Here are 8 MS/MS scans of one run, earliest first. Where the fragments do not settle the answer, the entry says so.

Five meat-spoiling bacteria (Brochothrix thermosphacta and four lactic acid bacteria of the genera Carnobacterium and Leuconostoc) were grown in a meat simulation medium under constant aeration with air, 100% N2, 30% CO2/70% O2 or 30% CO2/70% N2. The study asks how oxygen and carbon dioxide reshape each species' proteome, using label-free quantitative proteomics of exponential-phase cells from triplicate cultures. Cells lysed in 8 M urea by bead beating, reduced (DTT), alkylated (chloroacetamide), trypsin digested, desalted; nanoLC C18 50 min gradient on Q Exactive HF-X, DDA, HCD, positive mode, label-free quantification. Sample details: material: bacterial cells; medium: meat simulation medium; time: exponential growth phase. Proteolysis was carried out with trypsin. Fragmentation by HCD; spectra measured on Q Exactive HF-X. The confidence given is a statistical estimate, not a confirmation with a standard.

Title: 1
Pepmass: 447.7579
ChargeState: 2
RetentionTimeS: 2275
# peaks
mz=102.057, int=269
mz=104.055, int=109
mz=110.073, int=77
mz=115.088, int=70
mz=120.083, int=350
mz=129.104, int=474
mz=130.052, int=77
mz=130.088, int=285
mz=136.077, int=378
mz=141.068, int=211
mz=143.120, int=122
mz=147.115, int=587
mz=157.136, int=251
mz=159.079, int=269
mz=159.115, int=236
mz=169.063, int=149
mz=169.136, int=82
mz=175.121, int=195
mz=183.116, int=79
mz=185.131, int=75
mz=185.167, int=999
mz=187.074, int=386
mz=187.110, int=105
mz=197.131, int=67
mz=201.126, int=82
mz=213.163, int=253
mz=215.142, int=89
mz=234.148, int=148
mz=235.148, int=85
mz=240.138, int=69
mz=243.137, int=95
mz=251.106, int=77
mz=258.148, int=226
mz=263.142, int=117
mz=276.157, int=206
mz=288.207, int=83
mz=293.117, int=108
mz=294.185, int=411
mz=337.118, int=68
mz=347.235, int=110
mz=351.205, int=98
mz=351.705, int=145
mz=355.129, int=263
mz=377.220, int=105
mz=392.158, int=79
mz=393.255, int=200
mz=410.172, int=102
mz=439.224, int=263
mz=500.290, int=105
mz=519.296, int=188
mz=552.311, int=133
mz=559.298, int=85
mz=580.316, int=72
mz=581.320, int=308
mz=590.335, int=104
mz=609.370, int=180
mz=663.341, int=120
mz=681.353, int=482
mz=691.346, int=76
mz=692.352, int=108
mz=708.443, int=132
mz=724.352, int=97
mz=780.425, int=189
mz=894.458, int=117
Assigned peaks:
185.167 → a(2)
147.115 → y(1)
681.353 → y(5)
129.104 → y(1)-H2O
136.077 → immonium Y
130.088 → y(1)-NH3
102.057 → immonium E
439.224 → y(3)
213.163 → b(2)
258.148 → y(2)-H2O
276.157 → y(2)
780.425 → y(6)
552.311 → y(4)
663.341 → y(5)-H2O
Leading candidate: LVEIYEK isolated at M+1
Estimated probability: 99%

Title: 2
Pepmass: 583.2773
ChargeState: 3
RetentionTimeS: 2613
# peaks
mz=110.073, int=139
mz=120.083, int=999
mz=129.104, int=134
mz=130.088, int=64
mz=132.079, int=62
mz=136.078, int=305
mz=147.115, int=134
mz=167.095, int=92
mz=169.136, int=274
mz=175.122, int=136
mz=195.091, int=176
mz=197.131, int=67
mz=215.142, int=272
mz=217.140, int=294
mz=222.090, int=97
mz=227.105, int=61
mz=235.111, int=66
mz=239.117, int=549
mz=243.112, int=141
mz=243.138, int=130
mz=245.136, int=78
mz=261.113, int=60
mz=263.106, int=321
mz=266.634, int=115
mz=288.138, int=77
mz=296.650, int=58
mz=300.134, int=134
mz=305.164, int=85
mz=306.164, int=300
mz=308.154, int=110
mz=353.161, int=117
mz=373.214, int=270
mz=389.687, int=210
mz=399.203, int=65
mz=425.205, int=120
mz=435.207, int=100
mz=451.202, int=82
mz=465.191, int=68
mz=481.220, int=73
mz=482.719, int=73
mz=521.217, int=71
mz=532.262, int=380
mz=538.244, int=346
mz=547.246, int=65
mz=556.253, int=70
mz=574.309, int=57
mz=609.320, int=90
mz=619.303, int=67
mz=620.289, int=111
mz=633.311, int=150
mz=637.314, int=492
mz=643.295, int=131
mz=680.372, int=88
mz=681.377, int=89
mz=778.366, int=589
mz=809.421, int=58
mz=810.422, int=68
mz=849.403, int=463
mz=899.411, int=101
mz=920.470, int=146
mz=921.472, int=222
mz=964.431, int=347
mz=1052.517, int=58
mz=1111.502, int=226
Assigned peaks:
120.083 → immonium F
778.366 → y(6)
239.117 → b(2)
637.314 → b(6)
849.403 → y(7)
532.262 → y(4)
964.431 → y(8)
538.244 → b(5)
263.106 → FD internal
136.078 → immonium Y
306.164 → y(2)
1111.502 → y(9)
389.687 → y(6)^2
243.112 → NQ internal
110.073 → immonium H
175.122 → y(1)
300.134 → NQG internal
425.205 → y(7)^2
353.161 → b(3)
266.634 → y(4)^2
620.289 → b(6)-NH3
308.154 → y(5)^2
899.411 → b(8)
435.207 → y(3)
609.320 → a(6)
482.719 → y(8)^2
481.220 → b(4)
521.217 → b(5)-NH3
556.253 → y(9)^2
619.303 → b(6)-H2O
235.111 → AY internal
399.203 → NQGV internal
547.246 → y(9)-H2O^2
227.105 → PE internal
261.113 → b(5)-NH3^2
Leading candidate: THNQGVFDAYT(-h2o)PEMR
Estimated probability: 70%
Other candidates: another sequence or form [30%]

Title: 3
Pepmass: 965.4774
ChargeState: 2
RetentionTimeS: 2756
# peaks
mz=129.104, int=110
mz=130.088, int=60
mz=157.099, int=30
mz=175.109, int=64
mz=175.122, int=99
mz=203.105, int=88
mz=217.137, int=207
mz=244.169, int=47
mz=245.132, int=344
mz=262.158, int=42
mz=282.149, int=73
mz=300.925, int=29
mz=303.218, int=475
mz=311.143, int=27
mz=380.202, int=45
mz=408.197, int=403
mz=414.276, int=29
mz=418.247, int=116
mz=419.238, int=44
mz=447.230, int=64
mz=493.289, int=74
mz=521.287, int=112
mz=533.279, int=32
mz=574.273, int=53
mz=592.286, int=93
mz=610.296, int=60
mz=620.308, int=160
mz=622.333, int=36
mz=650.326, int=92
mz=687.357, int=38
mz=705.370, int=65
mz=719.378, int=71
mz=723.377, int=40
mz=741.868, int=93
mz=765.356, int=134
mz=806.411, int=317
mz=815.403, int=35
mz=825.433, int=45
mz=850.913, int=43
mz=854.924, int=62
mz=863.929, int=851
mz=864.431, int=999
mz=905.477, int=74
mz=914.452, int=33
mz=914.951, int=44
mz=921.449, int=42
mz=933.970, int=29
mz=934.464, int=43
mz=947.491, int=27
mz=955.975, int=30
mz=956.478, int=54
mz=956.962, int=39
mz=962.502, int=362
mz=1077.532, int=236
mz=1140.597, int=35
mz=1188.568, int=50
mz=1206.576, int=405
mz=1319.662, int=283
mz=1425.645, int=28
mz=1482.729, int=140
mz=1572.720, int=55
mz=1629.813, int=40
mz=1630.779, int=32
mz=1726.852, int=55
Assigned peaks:
864.431 → y(15)^2 13C
863.929 → y(15)^2
303.218 → y(2)
1206.576 → y(11)
408.197 → PFY internal
962.502 → y(9)
245.132 → PF internal
806.411 → y(7)
1319.662 → y(12)
1077.532 → y(10)
217.137 → PF-CO internal
620.308 → y(5)
1482.729 → y(13)
765.356 → PFYIED internal
418.247 → y(3)
521.287 → PFYI internal
129.104 → GV-CO internal
175.122 → y(1)
592.286 → b(5)-H2O
741.868 → y(13)^2
650.326 → PFYIE internal
203.105 → b(2)
905.477 → y(8)
282.149 → b(3)-H2O
719.378 → y(6)
705.370 → b(6)-H2O
447.230 → b(4)
175.109 → a(2)
854.924 → y(15)-H2O^2
610.296 → b(5)
1726.852 → y(15)
956.478 → parent-H2O^2 13C
1188.568 → y(11)-H2O
914.951 → y(16)^2 13C
419.238 → a(4)
723.377 → b(6)
815.403 → y(14)^2
914.452 → y(16)^2
533.279 → y(4)
157.099 → GV internal
955.975 → parent-H2O^2
311.143 → FY internal
Leading candidate: TTPFYIEDGVSVSDDKR isolated at M+1
Estimated probability: 99%

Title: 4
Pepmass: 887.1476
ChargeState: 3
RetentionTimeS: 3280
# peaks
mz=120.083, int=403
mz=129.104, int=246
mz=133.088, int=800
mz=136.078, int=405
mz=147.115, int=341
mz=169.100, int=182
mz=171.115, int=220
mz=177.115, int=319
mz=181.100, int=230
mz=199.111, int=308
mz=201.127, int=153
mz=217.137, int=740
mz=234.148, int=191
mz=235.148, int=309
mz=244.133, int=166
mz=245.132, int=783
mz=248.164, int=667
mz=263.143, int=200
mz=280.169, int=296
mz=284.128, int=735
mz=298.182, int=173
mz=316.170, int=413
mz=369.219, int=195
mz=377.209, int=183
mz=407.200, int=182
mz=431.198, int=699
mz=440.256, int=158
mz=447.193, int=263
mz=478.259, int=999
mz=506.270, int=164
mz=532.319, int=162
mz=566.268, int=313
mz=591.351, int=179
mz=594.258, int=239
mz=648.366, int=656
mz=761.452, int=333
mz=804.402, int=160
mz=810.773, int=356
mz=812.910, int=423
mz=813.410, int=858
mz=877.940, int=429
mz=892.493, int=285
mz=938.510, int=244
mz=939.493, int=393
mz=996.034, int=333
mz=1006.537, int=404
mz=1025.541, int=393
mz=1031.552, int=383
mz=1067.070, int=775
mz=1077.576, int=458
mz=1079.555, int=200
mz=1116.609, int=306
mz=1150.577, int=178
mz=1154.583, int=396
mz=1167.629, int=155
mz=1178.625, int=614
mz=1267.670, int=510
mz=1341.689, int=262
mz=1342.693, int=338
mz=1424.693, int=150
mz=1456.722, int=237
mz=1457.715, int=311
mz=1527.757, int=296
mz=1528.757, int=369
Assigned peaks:
1067.070 → y(21)^2
939.493 → y(18)^2
1031.552 → y(20)^2
810.773 → y(24)^3
147.115 → y(1)
996.034 → y(19)^2
1116.609 → y(22)^2
129.104 → y(1)-H2O
234.148 → y(2)
1150.577 → y(11)
298.182 → a(3)
201.127 → a(2)
Leading candidate: LDPTVAAINSVTVQVASKDDIESASK isolated at M+1
Estimated probability: 90%

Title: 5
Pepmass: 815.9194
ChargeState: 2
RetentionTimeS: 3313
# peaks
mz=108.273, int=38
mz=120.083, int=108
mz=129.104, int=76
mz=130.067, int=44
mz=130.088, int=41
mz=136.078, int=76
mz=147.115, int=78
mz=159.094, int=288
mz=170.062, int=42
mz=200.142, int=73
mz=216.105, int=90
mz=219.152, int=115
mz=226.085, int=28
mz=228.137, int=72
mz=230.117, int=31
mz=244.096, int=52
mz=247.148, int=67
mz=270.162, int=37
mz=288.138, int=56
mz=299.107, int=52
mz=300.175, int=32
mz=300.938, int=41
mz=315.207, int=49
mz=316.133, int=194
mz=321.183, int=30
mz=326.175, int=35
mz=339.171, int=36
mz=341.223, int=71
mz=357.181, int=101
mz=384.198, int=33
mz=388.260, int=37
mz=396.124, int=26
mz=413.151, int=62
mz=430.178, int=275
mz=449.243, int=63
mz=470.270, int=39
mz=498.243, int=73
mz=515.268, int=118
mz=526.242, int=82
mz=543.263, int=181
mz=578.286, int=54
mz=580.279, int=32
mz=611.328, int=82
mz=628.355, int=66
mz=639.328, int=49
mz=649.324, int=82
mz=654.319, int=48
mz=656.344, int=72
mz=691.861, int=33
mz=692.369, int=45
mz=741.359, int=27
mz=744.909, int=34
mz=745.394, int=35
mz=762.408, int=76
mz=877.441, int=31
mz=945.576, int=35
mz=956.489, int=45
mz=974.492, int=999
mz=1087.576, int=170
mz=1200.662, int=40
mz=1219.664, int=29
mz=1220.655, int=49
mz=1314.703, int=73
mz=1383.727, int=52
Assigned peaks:
974.492 → y(9)
159.094 → immonium W
430.178 → b(3)
316.133 → b(2)
543.263 → b(4)
1087.576 → y(10)
515.268 → a(4)
357.181 → ENL internal
649.324 → y(6)
147.115 → y(1)
762.408 → y(7)
129.104 → y(1)-H2O
1314.703 → y(12)
200.142 → NL-CO internal
228.137 → NL internal
656.344 → b(5)
341.223 → NLL internal
628.355 → a(5)
449.243 → y(4)
413.151 → b(3)-NH3
288.138 → a(2)
578.286 → y(5)
244.096 → EN internal
639.328 → b(5)-NH3
654.319 → PDIAEQ internal
956.489 → y(9)-H2O
130.088 → y(1)-NH3
1200.662 → y(11)
470.270 → ENLL internal
339.171 → ENL-H2O internal
326.175 → LPD internal
877.441 → y(8)
321.183 → y(3)
226.085 → EN-H2O internal
Leading candidate: WENLLPDIAEQSSK isolated at M+1
Estimated probability: 99%

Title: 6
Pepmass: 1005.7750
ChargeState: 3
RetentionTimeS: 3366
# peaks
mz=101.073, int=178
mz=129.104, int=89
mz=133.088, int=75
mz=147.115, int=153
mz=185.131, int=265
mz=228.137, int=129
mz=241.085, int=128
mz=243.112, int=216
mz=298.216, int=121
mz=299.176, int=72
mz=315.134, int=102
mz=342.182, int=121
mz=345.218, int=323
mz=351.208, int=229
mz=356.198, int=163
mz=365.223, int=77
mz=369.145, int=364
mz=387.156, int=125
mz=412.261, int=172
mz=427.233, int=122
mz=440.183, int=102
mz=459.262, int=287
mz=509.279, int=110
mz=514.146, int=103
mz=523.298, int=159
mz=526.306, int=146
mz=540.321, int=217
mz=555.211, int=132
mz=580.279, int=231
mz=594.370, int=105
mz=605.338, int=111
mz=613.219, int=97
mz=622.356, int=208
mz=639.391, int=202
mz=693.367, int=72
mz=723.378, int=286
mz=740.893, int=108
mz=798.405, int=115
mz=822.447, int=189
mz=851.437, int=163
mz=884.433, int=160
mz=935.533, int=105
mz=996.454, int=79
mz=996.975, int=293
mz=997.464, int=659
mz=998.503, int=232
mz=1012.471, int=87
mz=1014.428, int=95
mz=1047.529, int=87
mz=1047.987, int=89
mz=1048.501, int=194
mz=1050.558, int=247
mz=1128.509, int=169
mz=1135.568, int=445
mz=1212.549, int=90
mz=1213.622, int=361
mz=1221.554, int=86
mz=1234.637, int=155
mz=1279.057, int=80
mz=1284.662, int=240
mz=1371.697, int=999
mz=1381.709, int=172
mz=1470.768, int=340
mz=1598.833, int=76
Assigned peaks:
369.145 → b(3)-H2O
101.073 → immonium Q
147.115 → y(1)
555.211 → b(5)-H2O
241.085 → b(2)-H2O
387.156 → b(3)
440.183 → b(4)-H2O
129.104 → y(1)-H2O
1047.987 → y(19)^2
1012.471 → y(18)^2
1047.529 → y(9)
365.223 → y(3)
Leading candidate: EEQADWC(cam)AGNGVEMEM(ox)LHDTDLTFAK isolated at M+2
Estimated probability: 25%
Other candidates: EEQADWC(cam)AGNGVEM(ox)EMLHDTDLTFAK isolated at M+2 [20%]; EEQADWC(cam)AGN(deam)GVEM(ox)EMLHDTDLTFAK isolated at M+1 [10%]; another sequence or form [45%]

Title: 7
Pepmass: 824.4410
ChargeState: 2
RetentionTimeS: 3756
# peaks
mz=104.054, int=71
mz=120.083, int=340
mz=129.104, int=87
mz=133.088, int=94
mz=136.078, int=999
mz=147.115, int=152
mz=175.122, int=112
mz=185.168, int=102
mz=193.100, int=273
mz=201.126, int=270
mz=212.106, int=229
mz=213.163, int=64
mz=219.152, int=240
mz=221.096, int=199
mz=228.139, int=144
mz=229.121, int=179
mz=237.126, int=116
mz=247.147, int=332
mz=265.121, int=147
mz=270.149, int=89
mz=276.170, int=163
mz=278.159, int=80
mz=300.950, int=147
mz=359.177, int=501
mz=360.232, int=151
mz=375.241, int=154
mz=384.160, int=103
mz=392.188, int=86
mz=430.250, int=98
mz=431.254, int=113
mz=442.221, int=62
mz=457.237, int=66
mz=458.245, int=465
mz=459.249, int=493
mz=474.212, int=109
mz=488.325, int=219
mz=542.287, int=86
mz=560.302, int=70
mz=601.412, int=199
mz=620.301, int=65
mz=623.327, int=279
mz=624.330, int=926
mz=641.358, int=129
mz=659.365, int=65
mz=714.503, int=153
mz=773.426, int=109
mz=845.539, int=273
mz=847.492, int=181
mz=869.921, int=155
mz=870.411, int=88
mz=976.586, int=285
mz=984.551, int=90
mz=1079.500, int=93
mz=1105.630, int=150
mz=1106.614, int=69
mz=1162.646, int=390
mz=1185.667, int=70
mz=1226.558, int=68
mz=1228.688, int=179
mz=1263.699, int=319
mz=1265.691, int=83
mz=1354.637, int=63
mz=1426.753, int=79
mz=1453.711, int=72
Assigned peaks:
136.078 → immonium Y
1162.646 → y(10)
1263.699 → y(11)
976.586 → y(8)
845.539 → y(7)
193.100 → a(2)
488.325 → y(4)
221.096 → b(2)
601.412 → y(5)
276.170 → y(2)
375.241 → y(3)
714.503 → y(6)
1105.630 → y(9)
175.122 → y(1)
384.160 → b(3)
1426.753 → y(12)
104.054 → immonium M
Leading candidate: GYYTGEMMIILVTR isolated at M+1
Estimated probability: 90%

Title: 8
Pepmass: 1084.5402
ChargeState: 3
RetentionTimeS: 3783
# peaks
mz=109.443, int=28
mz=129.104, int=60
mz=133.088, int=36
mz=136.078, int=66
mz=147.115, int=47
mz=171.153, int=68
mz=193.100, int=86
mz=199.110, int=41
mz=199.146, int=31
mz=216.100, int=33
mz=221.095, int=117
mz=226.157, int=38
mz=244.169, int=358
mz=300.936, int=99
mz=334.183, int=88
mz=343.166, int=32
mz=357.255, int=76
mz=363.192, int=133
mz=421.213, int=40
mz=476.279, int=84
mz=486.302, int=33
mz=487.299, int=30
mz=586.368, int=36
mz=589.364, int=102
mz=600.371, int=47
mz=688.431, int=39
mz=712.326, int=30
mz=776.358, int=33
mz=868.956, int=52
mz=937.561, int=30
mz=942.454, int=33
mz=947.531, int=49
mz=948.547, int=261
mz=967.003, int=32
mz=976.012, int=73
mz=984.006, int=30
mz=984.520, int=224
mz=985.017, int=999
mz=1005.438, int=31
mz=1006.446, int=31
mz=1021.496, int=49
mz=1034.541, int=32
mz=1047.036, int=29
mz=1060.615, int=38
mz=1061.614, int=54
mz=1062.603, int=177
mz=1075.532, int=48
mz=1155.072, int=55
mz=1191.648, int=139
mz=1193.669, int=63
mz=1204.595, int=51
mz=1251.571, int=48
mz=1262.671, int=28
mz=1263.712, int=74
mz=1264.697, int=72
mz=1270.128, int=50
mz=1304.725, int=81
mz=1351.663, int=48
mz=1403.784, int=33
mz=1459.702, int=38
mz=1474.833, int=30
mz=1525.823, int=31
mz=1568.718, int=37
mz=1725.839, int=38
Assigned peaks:
948.547 → y(8)
1062.603 → y(9)
1191.648 → y(10)
363.192 → y(3)
221.095 → b(2)
589.364 → y(5)
334.183 → b(3)
193.100 → a(2)
476.279 → y(4)
1304.725 → y(11)
136.078 → immonium Y
129.104 → y(1)-H2O
1155.072 → y(20)^2
1204.595 → y(21)^2
1270.128 → y(22)^2
1021.496 → b(18)-H2O^2
1351.663 → y(23)^2
147.115 → y(1)
421.213 → b(4)
688.431 → y(6)
586.368 → PYVLI internal
1403.784 → y(12)
942.454 → b(8)
1474.833 → y(13)
712.326 → b(6)
1047.036 → y(18)^2
Leading candidate: GYLSQYMVTDN(deam)DKMEAVLENPYVLITDK isolated at M+1
Estimated probability: 90%